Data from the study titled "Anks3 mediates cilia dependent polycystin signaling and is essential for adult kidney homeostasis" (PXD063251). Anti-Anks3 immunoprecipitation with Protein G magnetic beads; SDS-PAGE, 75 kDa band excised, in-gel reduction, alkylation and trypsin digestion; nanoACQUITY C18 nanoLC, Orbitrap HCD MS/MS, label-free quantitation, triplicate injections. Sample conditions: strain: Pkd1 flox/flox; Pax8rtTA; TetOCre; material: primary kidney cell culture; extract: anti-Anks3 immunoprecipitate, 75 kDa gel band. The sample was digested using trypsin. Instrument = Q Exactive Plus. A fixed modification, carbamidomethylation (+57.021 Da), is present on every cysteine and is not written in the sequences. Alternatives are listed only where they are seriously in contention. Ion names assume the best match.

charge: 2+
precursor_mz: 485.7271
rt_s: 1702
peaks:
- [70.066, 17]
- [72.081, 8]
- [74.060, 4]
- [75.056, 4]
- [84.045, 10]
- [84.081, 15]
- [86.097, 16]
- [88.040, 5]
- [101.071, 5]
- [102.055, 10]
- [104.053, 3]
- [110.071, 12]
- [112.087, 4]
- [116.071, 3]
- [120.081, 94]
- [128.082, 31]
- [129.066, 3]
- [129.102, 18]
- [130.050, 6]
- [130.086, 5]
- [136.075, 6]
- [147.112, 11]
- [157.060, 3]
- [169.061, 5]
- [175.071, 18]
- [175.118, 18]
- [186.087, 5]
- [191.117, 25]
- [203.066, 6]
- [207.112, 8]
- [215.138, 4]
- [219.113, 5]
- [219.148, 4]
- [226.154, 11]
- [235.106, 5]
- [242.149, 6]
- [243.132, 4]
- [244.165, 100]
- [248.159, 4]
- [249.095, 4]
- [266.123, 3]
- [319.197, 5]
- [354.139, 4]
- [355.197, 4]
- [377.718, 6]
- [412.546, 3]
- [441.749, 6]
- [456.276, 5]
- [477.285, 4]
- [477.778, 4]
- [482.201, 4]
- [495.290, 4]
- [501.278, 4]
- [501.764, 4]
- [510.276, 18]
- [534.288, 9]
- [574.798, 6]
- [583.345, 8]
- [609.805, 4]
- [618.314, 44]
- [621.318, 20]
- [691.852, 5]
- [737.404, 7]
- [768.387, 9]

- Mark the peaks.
  imm. T 74.060; imm. Q-NH3 84.045; imm. K-NH3 84.081; a_1 88.040; imm. Q 101.071; imm. F 120.081; y_1-H2O 129.102; y_1-NH3 130.086; y_1 147.112; a_2 175.071; b_2 203.066; y_2 248.159; y_3 319.197; y_5 534.288; y_6 621.318; y_7 768.387

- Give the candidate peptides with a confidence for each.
  DSFSSQATK - firm, 99%